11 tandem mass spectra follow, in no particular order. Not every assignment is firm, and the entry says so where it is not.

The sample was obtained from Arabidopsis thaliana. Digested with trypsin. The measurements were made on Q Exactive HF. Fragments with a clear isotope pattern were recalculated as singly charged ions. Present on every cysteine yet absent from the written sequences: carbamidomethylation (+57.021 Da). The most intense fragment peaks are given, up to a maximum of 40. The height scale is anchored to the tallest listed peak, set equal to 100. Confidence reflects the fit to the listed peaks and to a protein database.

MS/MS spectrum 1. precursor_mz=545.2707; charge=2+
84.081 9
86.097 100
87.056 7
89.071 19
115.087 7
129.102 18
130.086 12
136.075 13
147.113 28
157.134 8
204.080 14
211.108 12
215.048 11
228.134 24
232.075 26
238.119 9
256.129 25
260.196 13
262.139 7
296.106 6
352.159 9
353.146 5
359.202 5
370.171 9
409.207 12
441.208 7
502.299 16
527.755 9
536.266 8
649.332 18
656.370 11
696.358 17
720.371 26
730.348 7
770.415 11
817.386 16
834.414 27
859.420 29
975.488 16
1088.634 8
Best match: [Formyl]-NLNAM[Oxidation]NQLK
Confidence: leaning, 80%
Measured neutral mass: 1088.527 Da
Annotation: [(86.097, "imm(L/I)"), (147.113, "y1"), (834.414, "y7"), (720.371, "y6"), (256.129, "b2"), (228.134, "a2"), (129.102, "y1-H2O"), (649.332, "y5"), (502.299, "y4"), (817.386, "y7-NH3"), (260.196, "y2"), (130.086, "y1-NH3"), (656.370, "y6-CH4SO"), (770.415, "y7-CH4SO"), (238.119, "b2-H2O"), (370.171, "b3"), (84.081, "imm(K-NH3)"), (352.159, "b3-H2O"), (536.266, "prec-H2O²⁺"), (441.208, "b4"), (87.056, "imm(N)"), (353.146, "b3-NH3")]

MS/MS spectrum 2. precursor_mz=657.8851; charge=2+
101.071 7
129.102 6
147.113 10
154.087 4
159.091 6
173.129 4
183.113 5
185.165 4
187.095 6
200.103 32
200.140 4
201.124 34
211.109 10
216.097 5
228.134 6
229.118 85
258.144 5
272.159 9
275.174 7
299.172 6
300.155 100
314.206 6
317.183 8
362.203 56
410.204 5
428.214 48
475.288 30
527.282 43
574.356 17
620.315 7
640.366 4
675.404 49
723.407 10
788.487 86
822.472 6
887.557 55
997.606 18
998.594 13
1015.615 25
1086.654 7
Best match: [Formyl]-SIAQVLTVISQK
Confidence: leaning, 80%
Competing matches: S[Formyl]IAQVLTVISQK [doubtful, 5%]
Localization is not certain.
Measured neutral mass: 1313.756 Da
Annotation under the best match: [(300.155, "b3"), (788.487, "y7"), (229.118, "b2"), (362.203, "y3"), (887.557, "y8"), (675.404, "y6"), (428.214, "b4"), (527.282, "b5"), (201.124, "a2"), (200.103, "AQ internal"), (475.288, "y4"), (1015.615, "y9"), (997.606, "y9-H2O"), (574.356, "y5"), (998.594, "y9-NH3"), (211.109, "b2-H2O"), (723.407, "b7-H2O"), (147.113, "y1"), (272.159, "a3"), (1086.654, "y10"), (101.071, "imm(Q)"), (275.174, "y2"), (314.206, "VLT internal"), (299.172, "AQV internal"), (822.472, "b8-H2O"), (228.134, "QV internal"), (129.102, "y1-H2O"), (216.097, "SQ internal"), (258.144, "y2-NH3"), (410.204, "b4-H2O"), (200.140, "QV-CO internal"), (640.366, "b6")]

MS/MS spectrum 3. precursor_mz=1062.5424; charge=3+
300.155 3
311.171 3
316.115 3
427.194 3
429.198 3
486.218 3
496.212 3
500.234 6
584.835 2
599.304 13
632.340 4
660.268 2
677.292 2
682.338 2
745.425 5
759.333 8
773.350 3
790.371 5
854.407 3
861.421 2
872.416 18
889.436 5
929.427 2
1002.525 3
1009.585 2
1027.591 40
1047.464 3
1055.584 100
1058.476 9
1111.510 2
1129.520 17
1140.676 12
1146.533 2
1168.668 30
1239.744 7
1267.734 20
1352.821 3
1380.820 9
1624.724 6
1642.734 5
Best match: LADEAVCIGEAPSNQSYLVIPNVLS[Formyl]AAISR
Confidence: tentative, 45%
Competing matches: LADEAVCIGEAPSNQSYLVIPNVLSAAIS[Formyl]R [tentative, 40%]
Localization is not certain.
Measured neutral mass: 3184.605 Da
Annotation under the best match: [(1055.584, "y10"), (1168.668, "y11"), (1267.734, "y12"), (872.416, "b8"), (1129.520, "b11"), (599.304, "b6"), (1058.476, "b10"), (1380.820, "y13"), (759.333, "b7"), (1624.724, "b16-H2O"), (500.234, "b5"), (745.425, "y7"), (1642.734, "b16"), (632.340, "y6"), (427.194, "PSNQ internal"), (854.407, "b8-H2O"), (311.171, "PNV internal"), (429.198, "b4"), (316.115, "ADE internal"), (300.155, "b3"), (584.835, "y11²⁺"), (677.292, "PSNQSY internal"), (1111.510, "b11-H2O")]

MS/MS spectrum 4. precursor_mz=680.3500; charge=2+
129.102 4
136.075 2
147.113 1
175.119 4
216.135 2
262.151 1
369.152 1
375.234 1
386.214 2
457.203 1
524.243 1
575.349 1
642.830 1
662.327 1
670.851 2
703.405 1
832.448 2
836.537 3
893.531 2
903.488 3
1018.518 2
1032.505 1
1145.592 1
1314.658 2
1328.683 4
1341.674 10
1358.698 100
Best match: not identified
Measured neutral mass: 1358.685 Da

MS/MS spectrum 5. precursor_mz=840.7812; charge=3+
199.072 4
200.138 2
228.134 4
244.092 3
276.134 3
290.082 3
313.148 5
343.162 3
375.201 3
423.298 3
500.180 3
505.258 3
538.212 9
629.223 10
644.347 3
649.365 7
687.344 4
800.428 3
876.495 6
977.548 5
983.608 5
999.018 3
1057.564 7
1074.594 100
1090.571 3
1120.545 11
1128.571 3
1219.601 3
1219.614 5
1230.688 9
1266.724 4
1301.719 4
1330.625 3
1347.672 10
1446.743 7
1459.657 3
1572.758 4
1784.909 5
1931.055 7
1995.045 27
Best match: unknown
Measured neutral mass: 2519.322 Da

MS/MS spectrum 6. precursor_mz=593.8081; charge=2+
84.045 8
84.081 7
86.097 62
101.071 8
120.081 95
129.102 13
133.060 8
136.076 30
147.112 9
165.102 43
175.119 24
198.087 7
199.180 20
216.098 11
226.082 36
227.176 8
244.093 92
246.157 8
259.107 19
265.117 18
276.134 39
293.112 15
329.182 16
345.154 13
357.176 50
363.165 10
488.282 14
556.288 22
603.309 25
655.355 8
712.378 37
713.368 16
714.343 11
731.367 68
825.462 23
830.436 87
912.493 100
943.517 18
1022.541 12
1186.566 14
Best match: [Formyl]-SQIVQDELAR
Confidence: leaning, 80%
Competing matches: S[Formyl]QIVQDELAR [doubtful, 5%]
Localization is not certain.
Measured neutral mass: 1185.602 Da
Annotation under the best match: [(244.093, "b2"), (830.436, "y7"), (731.367, "y6"), (86.097, "imm(L/I)"), (357.176, "b3"), (226.082, "b2-H2O"), (603.309, "y5"), (175.119, "y1"), (943.517, "y8"), (329.182, "a3"), (488.282, "y4"), (714.343, "y6-NH3"), (216.098, "a2"), (101.071, "imm(Q)"), (246.157, "y2"), (84.045, "imm(E-H2O)")]

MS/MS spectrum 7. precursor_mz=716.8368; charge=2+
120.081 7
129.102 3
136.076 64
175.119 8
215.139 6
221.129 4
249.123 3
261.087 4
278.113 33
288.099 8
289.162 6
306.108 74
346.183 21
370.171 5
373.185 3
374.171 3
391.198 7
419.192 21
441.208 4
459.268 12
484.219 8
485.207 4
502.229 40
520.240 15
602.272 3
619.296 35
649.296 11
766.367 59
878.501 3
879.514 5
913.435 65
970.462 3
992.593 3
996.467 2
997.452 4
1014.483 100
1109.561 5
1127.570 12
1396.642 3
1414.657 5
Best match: [Formyl]-NYLTFFCLGNR
Confidence: fairly confident, 90%
PTMs: formylation on the N-terminus | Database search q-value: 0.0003 | Measured neutral mass: 1431.659 Da
Annotation: [(1014.483, "y8"), (306.108, "b2"), (913.435, "y7"), (136.076, "imm(Y)"), (766.367, "y6"), (502.229, "b4-H2O"), (619.296, "y5"), (278.113, "a2"), (419.192, "b3"), (346.183, "y3"), (520.240, "b4"), (1127.570, "y9"), (459.268, "y4"), (649.296, "b5-H2O"), (288.099, "b2-H2O"), (175.119, "y1"), (391.198, "a3"), (120.081, "imm(F)"), (215.139, "LT internal"), (289.162, "y2"), (1109.561, "y9-H2O"), (221.129, "TF-CO internal"), (997.452, "y8-NH3"), (249.123, "TF internal"), (602.272, "y5-NH3"), (996.467, "y8-H2O")]

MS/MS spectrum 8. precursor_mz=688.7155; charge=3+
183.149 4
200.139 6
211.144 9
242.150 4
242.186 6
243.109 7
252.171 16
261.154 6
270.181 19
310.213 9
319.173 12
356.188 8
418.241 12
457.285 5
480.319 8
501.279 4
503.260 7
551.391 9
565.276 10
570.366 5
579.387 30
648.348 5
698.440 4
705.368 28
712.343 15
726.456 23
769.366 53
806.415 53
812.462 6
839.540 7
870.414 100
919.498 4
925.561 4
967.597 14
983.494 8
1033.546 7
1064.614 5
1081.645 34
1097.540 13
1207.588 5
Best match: [Formyl]-KIPLVFLQNITGFM[Oxidation]VGSR
Confidence: fairly confident, 85%
PTMs: formylation on the N-terminus and oxidation on M14 | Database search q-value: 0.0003 | Measured neutral mass: 2063.125 Da
Annotation: [(870.414, "y8"), (806.415, "y8-CH4SO"), (769.366, "y7"), (1081.645, "b9"), (579.387, "b5"), (705.368, "y7-CH4SO"), (726.456, "b6"), (270.181, "b2"), (252.171, "b2-H2O"), (712.343, "y6"), (967.597, "b8"), (1097.540, "y10"), (319.173, "y3"), (418.241, "y4"), (565.276, "y5"), (551.391, "a5"), (310.213, "PLV internal"), (211.144, "IP internal"), (983.494, "y9"), (480.319, "b4"), (503.260, "FLQN internal"), (839.540, "b7"), (1033.546, "y10-CH4SO"), (243.109, "QN internal"), (242.186, "a2"), (648.348, "y6-CH4SO"), (570.366, "PLVFL internal"), (1064.614, "b9-NH3"), (1207.588, "y11-H2O"), (183.149, "IP-CO internal"), (242.150, "LQ internal"), (501.279, "y5-CH4SO"), (919.498, "y9-CH4SO")]

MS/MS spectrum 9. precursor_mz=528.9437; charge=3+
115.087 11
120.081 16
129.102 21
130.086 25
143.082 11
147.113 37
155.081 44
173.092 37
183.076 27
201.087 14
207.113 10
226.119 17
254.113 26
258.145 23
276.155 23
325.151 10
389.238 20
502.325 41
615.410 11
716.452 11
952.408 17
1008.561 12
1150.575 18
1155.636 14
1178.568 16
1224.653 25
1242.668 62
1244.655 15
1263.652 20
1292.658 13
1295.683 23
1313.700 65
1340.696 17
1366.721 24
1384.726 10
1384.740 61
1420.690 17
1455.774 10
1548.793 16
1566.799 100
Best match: no reliable match
Measured neutral mass: 1583.809 Da

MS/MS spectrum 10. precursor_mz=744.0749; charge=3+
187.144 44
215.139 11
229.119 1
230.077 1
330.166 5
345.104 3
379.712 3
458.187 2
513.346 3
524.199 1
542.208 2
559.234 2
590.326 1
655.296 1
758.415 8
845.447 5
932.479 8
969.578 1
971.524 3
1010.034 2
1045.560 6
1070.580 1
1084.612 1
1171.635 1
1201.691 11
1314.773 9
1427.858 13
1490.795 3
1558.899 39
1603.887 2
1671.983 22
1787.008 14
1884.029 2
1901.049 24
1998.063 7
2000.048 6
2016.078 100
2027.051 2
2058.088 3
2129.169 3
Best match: LGPEDLIYEASANQTLPLRK with an M+2 precursor
Confidence: leaning, 65%
Measured neutral mass: 2229.203 Da (M+2 peak)
Annotation: [(2058.088, "y18"), (513.346, "y4"), (1490.795, "y13"), (1603.887, "y14"), (969.578, "y8")]

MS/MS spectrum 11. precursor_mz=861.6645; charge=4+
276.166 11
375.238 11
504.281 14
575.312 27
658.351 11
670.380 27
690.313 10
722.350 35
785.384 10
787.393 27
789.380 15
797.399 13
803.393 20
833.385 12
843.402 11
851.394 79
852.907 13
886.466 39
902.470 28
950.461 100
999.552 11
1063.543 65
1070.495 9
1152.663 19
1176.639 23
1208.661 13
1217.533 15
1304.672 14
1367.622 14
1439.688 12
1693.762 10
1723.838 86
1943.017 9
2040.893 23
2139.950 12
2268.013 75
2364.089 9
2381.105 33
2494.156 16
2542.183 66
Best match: no confident match
Measured neutral mass: 3442.629 Da